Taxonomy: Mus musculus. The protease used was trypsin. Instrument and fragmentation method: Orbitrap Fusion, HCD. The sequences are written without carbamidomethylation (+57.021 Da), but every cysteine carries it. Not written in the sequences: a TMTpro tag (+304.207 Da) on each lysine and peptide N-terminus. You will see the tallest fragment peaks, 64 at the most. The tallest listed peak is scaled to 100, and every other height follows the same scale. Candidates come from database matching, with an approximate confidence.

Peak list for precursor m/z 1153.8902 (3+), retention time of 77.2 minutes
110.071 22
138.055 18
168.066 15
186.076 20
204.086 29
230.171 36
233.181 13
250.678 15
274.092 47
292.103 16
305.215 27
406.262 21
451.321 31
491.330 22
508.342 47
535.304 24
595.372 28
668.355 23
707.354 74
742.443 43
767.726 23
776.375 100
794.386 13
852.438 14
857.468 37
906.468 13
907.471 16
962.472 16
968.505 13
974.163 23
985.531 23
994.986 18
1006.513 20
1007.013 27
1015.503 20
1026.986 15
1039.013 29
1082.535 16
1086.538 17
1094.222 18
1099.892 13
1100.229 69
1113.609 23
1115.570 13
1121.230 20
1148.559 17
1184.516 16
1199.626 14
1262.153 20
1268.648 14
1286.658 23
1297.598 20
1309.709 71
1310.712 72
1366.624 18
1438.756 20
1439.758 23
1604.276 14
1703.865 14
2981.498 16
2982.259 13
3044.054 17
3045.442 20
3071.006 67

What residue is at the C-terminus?
K, lysine.

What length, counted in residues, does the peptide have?
It has 26 residues.

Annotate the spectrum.
110.071 = immonium H, 305.215 = cleaved tag, 406.262 = b1, 451.321 = y1, 508.342 = y2, 535.304 = b2, 595.372 = y3, 707.354 = b4, 742.443 = y4, 776.375 = b5-H3PO4, 852.438 = y12++, 857.468 = y5, 962.472 = b16-H3PO4++, 968.505 = y6-NH3, 985.531 = y6, 1015.503 = b8-H3PO4, 1026.986 = b17-H3PO4++, 1086.538 = b9-H3PO4, 1121.230 = prec-H3PO4+++, 1184.516 = b9, 1199.626 = b10-H3PO4, 1286.658 = b11-H3PO4, 1297.598 = b10, 1309.709 = y9, 1310.712 = y9 iso1, 1366.624 = b11-H2O, 1438.756 = y10, 1439.758 = y10 iso1, 1703.865 = y12

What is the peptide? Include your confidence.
{"TEGDS(+79.97)PAAALSPQM(+15.99)HQEPVQQDFSGK": "99%"}